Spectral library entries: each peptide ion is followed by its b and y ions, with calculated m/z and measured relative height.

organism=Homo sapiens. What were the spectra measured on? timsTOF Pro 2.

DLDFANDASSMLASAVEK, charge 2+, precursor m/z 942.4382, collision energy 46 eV
- m/z 229.118 | i 3801 | id b(2)
- m/z 276.155 | i 3333 | id y(2)
- m/z 344.145 | i 4561 | id b(3)
- m/z 375.224 | i 4795 | id y(3)
- m/z 446.261 | i 2866 | id y(4)
- m/z 491.214 | i 4795 | id b(4)
- m/z 533.293 | i 10000 | id y(5)
- m/z 562.251 | i 3450 | id b(5)
- m/z 604.330 | i 4678 | id y(6)
- m/z 676.294 | i 3567 | id b(6)
- m/z 717.414 | i 4502 | id y(7)
- m/z 791.321 | i 3042 | id b(7)
- m/z 848.455 | i 4385 | id y(8)
- m/z 862.358 | i 2925 | id b(8)
- m/z 935.487 | i 5029 | id y(9)
- m/z 949.390 | i 4795 | id b(9)
- m/z 1022.519 | i 4502 | id y(10)
- m/z 1036.422 | i 5029 | id b(10)
- m/z 1093.556 | i 1462 | id y(11)
- m/z 1208.583 | i 1813 | id y(12)
- m/z 1322.626 | i 2515 | id y(13)
- m/z 1351.583 | i 2983 | id b(13)
- m/z 1393.663 | i 4971 | id y(14)
- m/z 1540.731 | i 5381 | id y(15)
- m/z 1608.721 | i 3333 | id b(16)
- m/z 1655.758 | i 2164 | id y(16)

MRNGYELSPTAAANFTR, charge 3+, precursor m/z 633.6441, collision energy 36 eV
- m/z 276.167 | i 4570 | id y(2)
- m/z 376.163 | i 5771 | id b(6)²⁺
- m/z 474.749 | i 10000 | id y(9)²⁺
- m/z 518.265 | i 3887 | id y(10)²⁺
- m/z 524.748 | i 5771 | id b(9)²⁺
- m/z 537.278 | i 5312 | id y(4)
- m/z 575.271 | i 6572 | id b(10)²⁺
- m/z 608.315 | i 3713 | id y(5)
- m/z 622.277 | i 4744 | id b(5)
- m/z 646.309 | i 3999 | id b(12)²⁺
- m/z 679.352 | i 8457 | id y(6)
- m/z 749.370 | i 2457 | id y(14)²⁺
- m/z 750.389 | i 8799 | id y(7)
- m/z 751.319 | i 5771 | id b(6)
- m/z 806.392 | i 3601 | id y(15)²⁺
- m/z 851.437 | i 5142 | id y(8)
- m/z 864.403 | i 3428 | id b(7)
- m/z 948.490 | i 4514 | id y(9)
- m/z 951.435 | i 5312 | id b(8)
- m/z 1035.522 | i 3772 | id y(10)
- m/z 1149.536 | i 514 | id b(10)
- m/z 1220.573 | i 2686 | id b(11)

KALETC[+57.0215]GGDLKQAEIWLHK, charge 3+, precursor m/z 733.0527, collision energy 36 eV
- m/z 284.172 | i 4600 | id y(2)
- m/z 397.256 | i 6099 | id y(3)
- m/z 442.266 | i 1069 | id b(4)
- m/z 512.782 | i 5132 | id y(8)²⁺
- m/z 543.314 | i 2354 | id b(5)
- m/z 576.830 | i 3262 | id y(9)²⁺
- m/z 583.335 | i 1230 | id y(4)
- m/z 633.372 | i 4119 | id y(10)²⁺
- m/z 651.330 | i 4385 | id b(12)²⁺
- m/z 686.848 | i 3262 | id b(13)²⁺
- m/z 690.885 | i 3743 | id y(11)²⁺
- m/z 696.419 | i 3262 | id y(5)
- m/z 747.907 | i 3154 | id y(13)²⁺
- m/z 825.462 | i 5508 | id y(6)
- m/z 878.446 | i 7114 | id y(15)²⁺
- m/z 896.499 | i 2727 | id y(7)
- m/z 900.951 | i 3796 | id b(16)²⁺
- m/z 932.414 | i 10000 | id b(9)
- m/z 942.967 | i 4812 | id y(16)²⁺
- m/z 957.493 | i 4600 | id b(17)²⁺
- m/z 999.509 | i 6685 | id y(17)²⁺
- m/z 1024.557 | i 1979 | id y(8)
- m/z 1035.028 | i 4973 | id y(18)²⁺
- m/z 1045.498 | i 2512 | id b(10)
- m/z 1173.593 | i 5400 | id b(11)

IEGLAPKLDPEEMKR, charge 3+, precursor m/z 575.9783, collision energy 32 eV
- m/z 243.134 | i 2913 | id b(2)
- m/z 300.155 | i 4563 | id b(3)
- m/z 395.200 | i 4175 | id y(6)²⁺
- m/z 413.239 | i 3350 | id b(4)
- m/z 434.254 | i 4321 | id y(3)
- m/z 469.271 | i 4661 | id b(9)²⁺
- m/z 484.277 | i 437 | id b(5)
- m/z 563.297 | i 922 | id y(4)
- m/z 573.303 | i 3979 | id y(9)²⁺
- m/z 621.829 | i 10000 | id y(10)²⁺
- m/z 657.348 | i 5146 | id y(11)²⁺
- m/z 692.340 | i 3933 | id y(5)
- m/z 709.424 | i 4321 | id b(7)
- m/z 713.890 | i 3689 | id y(12)²⁺
- m/z 742.401 | i 5972 | id y(13)²⁺
- m/z 789.392 | i 9902 | id y(6)
- m/z 806.922 | i 4514 | id y(14)²⁺
- m/z 822.508 | i 2379 | id b(8)
- m/z 904.419 | i 3301 | id y(7)
- m/z 937.535 | i 1942 | id b(9)
- m/z 1017.503 | i 5435 | id y(8)
- m/z 1145.598 | i 2717 | id y(9)
- m/z 1242.651 | i 1068 | id y(10)
- m/z 1313.688 | i 3447 | id y(11)

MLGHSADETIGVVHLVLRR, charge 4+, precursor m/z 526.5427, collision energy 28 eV
- m/z 397.261 | i 7529 | id y(6)²⁺
- m/z 439.212 | i 3147 | id b(4)
- m/z 446.796 | i 4888 | id y(7)²⁺
- m/z 496.330 | i 4719 | id y(8)²⁺
- m/z 524.841 | i 7021 | id y(9)²⁺
- m/z 526.244 | i 4663 | id b(5)
- m/z 543.373 | i 3372 | id y(4)
- m/z 581.383 | i 10000 | id y(10)²⁺
- m/z 597.281 | i 3091 | id b(6)
- m/z 631.906 | i 6294 | id y(11)²⁺
- m/z 656.457 | i 4607 | id y(5)
- m/z 696.428 | i 4326 | id y(12)²⁺
- m/z 712.308 | i 6685 | id b(7)
- m/z 753.941 | i 4719 | id y(13)²⁺
- m/z 789.460 | i 4102 | id y(14)²⁺
- m/z 793.516 | i 4551 | id y(6)
- m/z 832.976 | i 4270 | id y(15)²⁺
- m/z 841.351 | i 7808 | id b(8)
- m/z 892.584 | i 1517 | id y(7)
- m/z 942.399 | i 2922 | id b(9)
- m/z 1055.483 | i 5786 | id b(10)

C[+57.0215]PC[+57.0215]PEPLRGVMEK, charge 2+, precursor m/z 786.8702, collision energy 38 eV
- m/z 276.155 | i 6631 | id y(2)
- m/z 407.196 | i 5620 | id y(3)
- m/z 418.121 | i 7305 | id b(3)
- m/z 644.217 | i 9438 | id b(5)
- m/z 719.387 | i 3259 | id y(6)
- m/z 929.524 | i 10000 | id y(8)
- m/z 1155.619 | i 7305 | id y(10)
- m/z 1315.650 | i 3596 | id y(11)

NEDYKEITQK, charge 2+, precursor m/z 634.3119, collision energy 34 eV
- m/z 522.183 | i 2396 | id b(4)
- m/z 618.346 | i 3855 | id y(5)
- m/z 650.278 | i 5312 | id b(5)
- m/z 746.441 | i 2917 | id y(6)
- m/z 892.405 | i 2500 | id b(7)
- m/z 909.504 | i 3542 | id y(7)
- m/z 993.452 | i 6875 | id b(8)
- m/z 1024.531 | i 10000 | id y(8)

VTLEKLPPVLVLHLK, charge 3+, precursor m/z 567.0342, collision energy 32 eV
- m/z 361.750 | i 5264 | id y(6)²⁺
- m/z 391.245 | i 4080 | id b(7)²⁺
- m/z 397.256 | i 6841 | id y(3)
- m/z 439.771 | i 5659 | id b(8)²⁺
- m/z 459.810 | i 7695 | id y(8)²⁺
- m/z 508.337 | i 6313 | id y(9)²⁺
- m/z 510.340 | i 5723 | id y(4)
- m/z 571.345 | i 8091 | id b(5)
- m/z 609.408 | i 10000 | id y(5)
- m/z 628.926 | i 3948 | id y(11)²⁺
- m/z 684.429 | i 4014 | id b(6)
- m/z 693.448 | i 7632 | id y(12)²⁺
- m/z 722.492 | i 3882 | id y(6)
- m/z 749.990 | i 4539 | id y(13)²⁺
- m/z 781.482 | i 4146 | id b(7)
- m/z 800.513 | i 8159 | id y(14)²⁺
- m/z 821.561 | i 1448 | id y(7)
- m/z 878.535 | i 3684 | id b(8)
- m/z 918.614 | i 6250 | id y(8)
- m/z 977.603 | i 5527 | id b(9)
- m/z 1015.666 | i 5923 | id y(9)
- m/z 1090.687 | i 3223 | id b(10)
- m/z 1128.750 | i 3157 | id y(10)

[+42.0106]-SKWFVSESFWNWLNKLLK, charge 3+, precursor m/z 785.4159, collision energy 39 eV
- m/z 444.224 | i 8926 | id b(3)
- m/z 690.361 | i 6665 | id b(5)
- m/z 728.503 | i 10000 | id y(6)
- m/z 777.393 | i 6450 | id b(6)
- m/z 870.414 | i 10000 | id b(13)²⁺
- m/z 1104.568 | i 3440 | id b(17)²⁺

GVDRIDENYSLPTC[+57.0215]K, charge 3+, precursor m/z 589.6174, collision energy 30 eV
- m/z 450.215 | i 4016 | id b(8)²⁺
- m/z 505.244 | i 10000 | id y(4)
- m/z 541.309 | i 3308 | id b(5)
- m/z 618.328 | i 2874 | id y(5)
- m/z 656.336 | i 2166 | id b(6)
- m/z 705.360 | i 3347 | id y(6)
- m/z 748.364 | i 1417 | id y(12)²⁺
- m/z 785.379 | i 1890 | id b(7)
- m/z 805.878 | i 2993 | id y(13)²⁺
- m/z 868.423 | i 748 | id y(7)
- m/z 899.422 | i 8545 | id b(8)
- m/z 1062.485 | i 2126 | id b(9)
- m/z 1149.517 | i 1063 | id b(10)
- m/z 1262.601 | i 906 | id b(11)

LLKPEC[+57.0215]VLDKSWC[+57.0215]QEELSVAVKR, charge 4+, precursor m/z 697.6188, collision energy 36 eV
- m/z 303.214 | i 2615 | id y(2)
- m/z 386.756 | i 5078 | id y(7)²⁺
- m/z 402.282 | i 3538 | id y(3)
- m/z 473.319 | i 7588 | id y(4)
- m/z 515.798 | i 4819 | id y(9)²⁺
- m/z 534.792 | i 2769 | id b(9)²⁺
- m/z 572.388 | i 7075 | id y(5)
- m/z 579.828 | i 4255 | id y(10)²⁺
- m/z 581.366 | i 923 | id b(5)
- m/z 642.355 | i 4460 | id b(11)²⁺
- m/z 659.420 | i 10000 | id y(6)
- m/z 659.843 | i 4768 | id y(11)²⁺
- m/z 741.396 | i 4307 | id b(6)
- m/z 772.504 | i 4614 | id y(7)
- m/z 796.398 | i 4460 | id y(13)²⁺
- m/z 815.410 | i 3333 | id b(13)²⁺
- m/z 840.465 | i 2769 | id b(7)
- m/z 860.446 | i 4973 | id y(14)²⁺
- m/z 879.439 | i 5537 | id b(14)²⁺
- m/z 901.547 | i 4717 | id y(8)
- m/z 917.959 | i 5127 | id y(15)²⁺
- m/z 943.961 | i 3794 | id b(15)²⁺
- m/z 953.549 | i 923 | id b(8)
- m/z 974.501 | i 3896 | id y(16)²⁺
- m/z 1008.482 | i 4050 | id b(16)²⁺
- m/z 1024.036 | i 3281 | id y(17)²⁺
- m/z 1030.589 | i 1179 | id y(9)
- m/z 1068.576 | i 2000 | id b(9)
- m/z 1104.051 | i 4102 | id y(18)²⁺
- m/z 1108.540 | i 5283 | id b(18)²⁺
- m/z 1168.572 | i 2153 | id y(19)²⁺
- m/z 1196.671 | i 1846 | id b(10)
- m/z 1504.758 | i 4768 | id y(12)